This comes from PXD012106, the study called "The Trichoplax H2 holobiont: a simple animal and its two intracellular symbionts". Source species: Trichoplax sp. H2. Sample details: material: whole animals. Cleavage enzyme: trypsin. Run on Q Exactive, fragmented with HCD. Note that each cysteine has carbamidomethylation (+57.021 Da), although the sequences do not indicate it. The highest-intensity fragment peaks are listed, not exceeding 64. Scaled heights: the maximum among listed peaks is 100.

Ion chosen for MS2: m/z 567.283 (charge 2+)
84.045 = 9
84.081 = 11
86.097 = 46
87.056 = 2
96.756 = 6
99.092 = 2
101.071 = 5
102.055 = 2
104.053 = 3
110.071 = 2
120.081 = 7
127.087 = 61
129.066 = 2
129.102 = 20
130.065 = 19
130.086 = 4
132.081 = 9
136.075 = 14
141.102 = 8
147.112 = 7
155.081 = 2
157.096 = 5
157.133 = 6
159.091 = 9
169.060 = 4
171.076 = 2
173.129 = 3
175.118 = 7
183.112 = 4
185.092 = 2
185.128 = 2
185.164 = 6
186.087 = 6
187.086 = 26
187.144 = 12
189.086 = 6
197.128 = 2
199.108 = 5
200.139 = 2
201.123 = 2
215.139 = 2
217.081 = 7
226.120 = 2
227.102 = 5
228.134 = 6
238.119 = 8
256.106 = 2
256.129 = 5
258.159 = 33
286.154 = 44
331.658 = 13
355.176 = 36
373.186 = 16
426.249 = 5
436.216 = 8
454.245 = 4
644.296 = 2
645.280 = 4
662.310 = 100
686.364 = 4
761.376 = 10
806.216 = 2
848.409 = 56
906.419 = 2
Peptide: VWSVPESSSR
Chance of being right: 0.99
Molecular formula: C49H76N14O17
Monoisotopic mass: 1132.5513 Da
Source protein: Pre-mRNA-processing factor 19 (TRIADDRAFT_64168, B3S516)
Measured neutral mass: 1132.551 Da
Stretches of unproven order: V1-W2, P5-E6
Marked peaks: 662.310 [y6]; 848.409 [y8]; 286.154 [b2]; 355.176 [b3-H2O]; 258.159 [a2]; 373.186 [b3]; 331.658 [y6^2+]; 761.376 [y7]; 84.045 [E-H2O immonium]; 159.091 [W immonium]; 436.216 [y4]; 175.118 [y1]; 217.081 [internal ES]; 189.086 [internal ES-CO]; 227.102 [internal PE]; 199.108 [internal PE-CO]; 454.245 [b4-H2O]; 645.280 [y6-NH3]; 197.128 [internal VP]; 102.055 [E immonium]; 644.296 [y6-H2O]